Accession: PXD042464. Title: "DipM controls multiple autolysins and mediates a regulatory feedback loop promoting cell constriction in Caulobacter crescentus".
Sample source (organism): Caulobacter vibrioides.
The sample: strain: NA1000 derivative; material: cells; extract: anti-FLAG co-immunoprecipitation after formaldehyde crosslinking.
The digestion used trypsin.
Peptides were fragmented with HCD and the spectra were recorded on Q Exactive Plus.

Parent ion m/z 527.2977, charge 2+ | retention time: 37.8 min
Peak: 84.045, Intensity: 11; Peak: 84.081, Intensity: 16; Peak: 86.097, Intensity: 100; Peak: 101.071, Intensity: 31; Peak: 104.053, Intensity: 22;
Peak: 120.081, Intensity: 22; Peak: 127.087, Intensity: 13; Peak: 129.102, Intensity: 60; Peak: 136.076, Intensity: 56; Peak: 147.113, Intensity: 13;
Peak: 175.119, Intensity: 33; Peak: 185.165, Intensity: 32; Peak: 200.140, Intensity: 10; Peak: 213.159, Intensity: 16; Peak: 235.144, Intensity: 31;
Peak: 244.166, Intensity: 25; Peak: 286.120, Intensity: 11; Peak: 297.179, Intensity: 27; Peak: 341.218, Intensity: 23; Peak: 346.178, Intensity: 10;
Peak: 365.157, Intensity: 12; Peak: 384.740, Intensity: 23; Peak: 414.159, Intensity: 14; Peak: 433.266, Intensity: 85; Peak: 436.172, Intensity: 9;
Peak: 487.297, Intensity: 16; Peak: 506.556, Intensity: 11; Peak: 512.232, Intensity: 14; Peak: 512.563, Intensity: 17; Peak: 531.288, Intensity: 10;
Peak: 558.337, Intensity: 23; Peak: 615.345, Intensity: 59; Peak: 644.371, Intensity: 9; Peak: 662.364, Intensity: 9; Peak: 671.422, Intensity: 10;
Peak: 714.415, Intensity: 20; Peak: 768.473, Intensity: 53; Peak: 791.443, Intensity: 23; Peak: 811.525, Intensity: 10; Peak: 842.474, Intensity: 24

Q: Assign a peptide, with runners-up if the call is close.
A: MGPPLAGVVGR (0.99)

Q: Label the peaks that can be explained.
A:
imm. L/I: 86.097
y9++: 433.266
y8: 768.473
y1: 175.119
y8++: 384.740
y6: 558.337
imm. M: 104.053
y5: 487.297
b3: 286.120
y7: 671.422
Probably mixed in: VLQVPTLER/2 at m/z 527.82, with b2 213.159, b3 341.218, y5 615.345, y6 714.415, y7 842.474